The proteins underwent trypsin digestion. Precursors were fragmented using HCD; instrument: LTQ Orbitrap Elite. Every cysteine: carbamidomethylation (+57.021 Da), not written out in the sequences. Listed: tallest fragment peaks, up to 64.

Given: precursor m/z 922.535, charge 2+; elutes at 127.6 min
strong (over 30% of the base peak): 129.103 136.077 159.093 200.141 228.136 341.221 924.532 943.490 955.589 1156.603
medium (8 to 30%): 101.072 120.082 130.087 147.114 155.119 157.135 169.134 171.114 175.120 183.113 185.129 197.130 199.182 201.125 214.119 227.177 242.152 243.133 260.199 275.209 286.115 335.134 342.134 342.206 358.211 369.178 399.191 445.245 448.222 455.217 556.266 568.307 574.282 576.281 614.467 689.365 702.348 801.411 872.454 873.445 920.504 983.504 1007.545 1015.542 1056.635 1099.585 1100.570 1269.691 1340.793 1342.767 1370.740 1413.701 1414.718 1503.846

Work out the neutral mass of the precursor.
It comes to 1843.055 Da, via (m/z − 1.00728) × 2.

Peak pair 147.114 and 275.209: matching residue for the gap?
They sit 128.095 apart, and that matches lysine (K) (residue mass 128.095).

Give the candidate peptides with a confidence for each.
{"NLIYGNLTPEDILLKK": 0.99}

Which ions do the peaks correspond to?
129.103,y1-H2O
130.087,y1-NH3
136.077,immonium Y
147.114,y1
200.141,a2
228.136,b2
275.209,y2
341.221,b3
342.134,internal PED
342.206,internal DIL
448.222,internal IYGN
455.217,internal PEDI
614.467,y5
872.454,b8-NH3
955.589,y8
1056.635,y9
1340.793,y12
1503.846,y13

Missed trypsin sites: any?
Missed cleavage count: 1; located after K15.

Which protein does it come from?
NADH-cytochrome b5 reductase 2 (MCR1, Q59M70), residues 192 to 207.

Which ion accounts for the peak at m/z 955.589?
You are looking at y8 at m/z 955.589, which corresponds to the last 8 residues (PEDILLKK), charge 1+.